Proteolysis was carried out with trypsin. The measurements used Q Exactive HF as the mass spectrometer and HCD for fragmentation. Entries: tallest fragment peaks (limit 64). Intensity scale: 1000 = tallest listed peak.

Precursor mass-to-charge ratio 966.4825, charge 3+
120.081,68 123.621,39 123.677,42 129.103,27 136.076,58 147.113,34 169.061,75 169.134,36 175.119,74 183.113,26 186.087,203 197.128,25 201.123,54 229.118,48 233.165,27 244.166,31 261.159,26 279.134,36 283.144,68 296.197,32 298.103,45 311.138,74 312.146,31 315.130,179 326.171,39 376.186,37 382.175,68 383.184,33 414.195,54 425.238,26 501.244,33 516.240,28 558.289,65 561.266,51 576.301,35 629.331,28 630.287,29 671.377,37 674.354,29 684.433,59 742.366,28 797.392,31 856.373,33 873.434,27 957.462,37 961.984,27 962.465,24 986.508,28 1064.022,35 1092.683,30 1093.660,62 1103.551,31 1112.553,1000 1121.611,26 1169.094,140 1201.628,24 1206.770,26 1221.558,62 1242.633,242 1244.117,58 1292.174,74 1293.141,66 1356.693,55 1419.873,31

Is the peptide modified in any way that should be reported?
No modifications to list.

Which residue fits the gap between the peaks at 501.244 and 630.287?
Spacing 129.043 -> glutamate (E), residue mass 129.043.

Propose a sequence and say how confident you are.
GQEVFIPGFSIEELLPERPEEYYR
Match confidence: 0.99

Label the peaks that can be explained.
ion	m/z
Imm-F	120.081
Imm-Y	136.076
b2-NH3	169.061
y1	175.119
SI-H2O internal	183.113
b2	186.087
SI internal	201.123
EV internal	229.118
FI-CO internal	233.165
FI internal	261.159
b3-NH3	298.103
b3	315.130
EVF internal	376.186
b4	414.195
y3	501.244
b5	561.266
y4	630.287
b6	674.354
y12^2	797.392
y6	856.373
y15^2	961.984
y17^2	1064.022
y18-H2O^2	1103.551
y18^2	1112.553
y19^2	1169.094
y9-NH3	1221.558
y20^2	1242.633
y21^2	1292.174
y22^2	1356.693

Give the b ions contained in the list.
b2, b3, b4, b5 and b6.

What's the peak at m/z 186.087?
The peak at m/z 186.087 is b2: the first 2 residues (GQ), charge 1+.

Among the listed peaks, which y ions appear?
y1, y3, y4, y6, y12, y15, y17, y18, y19, y20, y21 and y22.